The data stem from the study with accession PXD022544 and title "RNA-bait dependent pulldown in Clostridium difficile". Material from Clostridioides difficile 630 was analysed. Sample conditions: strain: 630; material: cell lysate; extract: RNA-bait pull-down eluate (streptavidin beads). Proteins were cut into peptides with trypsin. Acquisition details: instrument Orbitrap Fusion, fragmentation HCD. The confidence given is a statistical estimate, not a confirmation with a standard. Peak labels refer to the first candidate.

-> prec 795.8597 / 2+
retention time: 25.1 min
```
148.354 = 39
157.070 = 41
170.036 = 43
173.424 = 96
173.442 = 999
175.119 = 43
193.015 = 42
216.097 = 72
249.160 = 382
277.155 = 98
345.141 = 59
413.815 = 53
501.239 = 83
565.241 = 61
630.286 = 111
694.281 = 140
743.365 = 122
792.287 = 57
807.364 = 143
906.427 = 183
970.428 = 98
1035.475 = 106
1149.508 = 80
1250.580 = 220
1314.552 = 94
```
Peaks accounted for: y1 +R (175.119); y4 +NM[Oxidation]E (565.241); y5 +E (694.281); y6 +I (807.364); y7 +Y (970.428); y10 +TNE (1314.552); b2 +YI (277.155); y4-CH4SO (501.239); y5-CH4SO (630.286); y6-CH4SO (743.365); y7-CH4SO (906.427); y8-CH4SO (1035.475); y9-CH4SO (1149.508); a2 (249.160); internal-TNE (345.141)
Best hit: YITNEYIENM[Oxidation]ER (very high)
Modified residues: oxidation on M10; Precursor error: +1.1 ppm; Share of listed intensity explained: 52%; Organism: Clostridioides difficile; Measured neutral mass: 1589.705 Da